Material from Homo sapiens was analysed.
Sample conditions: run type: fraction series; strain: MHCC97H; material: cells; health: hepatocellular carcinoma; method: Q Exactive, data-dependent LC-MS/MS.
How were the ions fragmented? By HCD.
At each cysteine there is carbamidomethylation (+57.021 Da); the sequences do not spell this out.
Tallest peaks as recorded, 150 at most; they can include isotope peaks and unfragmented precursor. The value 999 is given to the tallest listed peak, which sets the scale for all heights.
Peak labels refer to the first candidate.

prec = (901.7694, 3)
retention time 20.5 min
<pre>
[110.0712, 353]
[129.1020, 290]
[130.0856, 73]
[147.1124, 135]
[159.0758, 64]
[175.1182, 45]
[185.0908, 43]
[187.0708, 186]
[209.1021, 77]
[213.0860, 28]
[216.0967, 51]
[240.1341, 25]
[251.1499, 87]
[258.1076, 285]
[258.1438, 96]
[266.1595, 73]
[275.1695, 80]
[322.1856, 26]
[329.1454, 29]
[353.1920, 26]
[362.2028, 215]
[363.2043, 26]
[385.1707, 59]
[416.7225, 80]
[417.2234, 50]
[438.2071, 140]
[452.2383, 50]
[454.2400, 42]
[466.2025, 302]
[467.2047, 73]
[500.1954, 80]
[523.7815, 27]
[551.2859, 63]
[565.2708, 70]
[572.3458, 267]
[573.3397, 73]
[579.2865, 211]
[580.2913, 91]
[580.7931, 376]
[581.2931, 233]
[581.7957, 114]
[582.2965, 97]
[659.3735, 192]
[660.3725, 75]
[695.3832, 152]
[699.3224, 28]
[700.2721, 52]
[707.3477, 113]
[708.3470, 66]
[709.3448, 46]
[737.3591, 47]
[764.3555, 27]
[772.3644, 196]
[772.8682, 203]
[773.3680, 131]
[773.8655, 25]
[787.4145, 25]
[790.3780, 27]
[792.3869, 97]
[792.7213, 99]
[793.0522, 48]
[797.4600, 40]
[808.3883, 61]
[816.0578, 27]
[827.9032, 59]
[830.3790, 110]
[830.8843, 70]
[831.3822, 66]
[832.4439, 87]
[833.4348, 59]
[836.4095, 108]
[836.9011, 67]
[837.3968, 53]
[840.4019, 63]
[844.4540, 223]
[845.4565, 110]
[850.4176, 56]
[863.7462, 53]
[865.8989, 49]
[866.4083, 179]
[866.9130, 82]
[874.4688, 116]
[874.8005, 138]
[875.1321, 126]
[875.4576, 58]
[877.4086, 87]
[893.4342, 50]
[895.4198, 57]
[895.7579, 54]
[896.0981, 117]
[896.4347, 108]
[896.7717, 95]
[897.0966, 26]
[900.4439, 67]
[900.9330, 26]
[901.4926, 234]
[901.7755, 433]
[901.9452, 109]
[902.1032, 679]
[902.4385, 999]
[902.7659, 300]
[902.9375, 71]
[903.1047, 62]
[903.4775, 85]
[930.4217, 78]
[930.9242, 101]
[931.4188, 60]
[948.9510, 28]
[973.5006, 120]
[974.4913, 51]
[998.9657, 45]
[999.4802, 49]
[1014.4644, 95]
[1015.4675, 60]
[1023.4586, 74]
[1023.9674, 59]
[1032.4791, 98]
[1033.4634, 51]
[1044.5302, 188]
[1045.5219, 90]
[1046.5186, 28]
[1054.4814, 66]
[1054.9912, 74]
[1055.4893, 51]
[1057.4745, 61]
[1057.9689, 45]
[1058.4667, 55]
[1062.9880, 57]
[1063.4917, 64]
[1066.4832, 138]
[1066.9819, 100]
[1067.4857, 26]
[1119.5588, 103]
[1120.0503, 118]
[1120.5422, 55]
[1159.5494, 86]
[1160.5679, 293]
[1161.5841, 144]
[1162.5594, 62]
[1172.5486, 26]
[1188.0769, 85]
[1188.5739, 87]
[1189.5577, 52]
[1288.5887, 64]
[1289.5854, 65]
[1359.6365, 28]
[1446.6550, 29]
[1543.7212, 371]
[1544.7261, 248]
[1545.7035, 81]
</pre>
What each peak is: 147.11: y1 +K, 275.17: y2 +Q, 362.20: y3 +S, 572.35: y5 +PL, 659.37: y6 +S, 787.41: y7 +Q, 844.45: y8 +G, 973.50: y9 +E, 1044.53: y10 +A, 1159.55: y11 +D, 1288.59: y12 +E, 1359.64: y13 +A, 1446.66: y14 +S, 1543.72: y15 +P, 772.36: y15(2+), 836.41: y16(2+) +K, 998.97: y19(2+) +TSH, 1062.99: y20(2+) +Q, 1119.56: y21(2+) +L, 1188.08: y22(2+) +H, 187.07: b2 +DA, 258.11: b3 +A, 329.15: b4 +A, 466.20: b5 +H, 579.29: b6 +L, 707.35: b7 +Q, 808.39: b8 +T, 895.42: b9 +S, 1032.48: b10 +H, 1160.57: b11 +K, 580.79: b11(2+), 772.87: b15(2+), 830.38: b16(2+) +D, 865.90: b17(2+) +A, 930.42: b18(2+) +E, 1066.48: b21(2+) +GQS, 129.10: y1-H2O, 130.09: y1-NH3, 258.14: y2-NH3, 827.90: y16-NH3(2+), 1054.48: y20-NH3(2+), 790.38: b8-H2O, 877.41: b9-H2O, 1014.46: b10-H2O, 764.36: b15-NH3(2+), 1057.47: b21-H2O(2+), 1162.56: b23-H2O(2+), 159.08: a2, 438.21: a5, 896.10: precursor-NH3(3+), 185.09: internal PS, 209.10: internal AH, 216.10: internal QS, 251.15: internal HL, 266.16: internal HK, 322.19: internal AHL, 353.19: internal SHK, 385.17: internal PSAE, 454.24: internal TSHK, 500.20: internal PSAED, 110.07: immonium H, 363.20: y3 13C, 467.20: b5 13C, 580.29: b6 13C, 581.29: b11(2+) 13C, 581.80: b11(2+) 13C2, 582.30: b11(2+) 13C3, 660.37: y6 13C, 708.35: b7 13C, 709.34: b7 13C2, 773.37: b15(2+) 13C, 773.87: b15(2+) 13C2, 830.88: b16(2+) 13C, 831.38: b16(2+) 13C2, 845.46: y8 13C, 896.43: precursor-NH3(3+) 13C, 896.77: precursor-NH3(3+) 13C2, 930.92: b18(2+) 13C, 931.42: b18(2+) 13C2, 1015.47: b10-H2O 13C, 1054.99: y20-NH3(2+) 13C, 1055.49: y20-NH3(2+) 13C2, 1057.97: b21-H2O(2+) 13C, 1058.47: b21-H2O(2+) 13C2, 1063.49: y20(2+) 13C, 1066.98: b21(2+) 13C, 1067.49: b21(2+) 13C2, 1188.57: y22(2+) 13C, 1289.59: y12 13C, 1544.73: y15 13C
First choice: DAAAHLQTSHKPSAEDAEGQSPLSQK (99%)
Intensity explained: 61%
Bonds covered: 23 of 25
Protein: Nuclear receptor-binding factor 2 (NRBF2, Q96F24)
Position in protein: 93-118
Taxon: Homo sapiens
Stretches of unproven order: D1-A2, P22-L23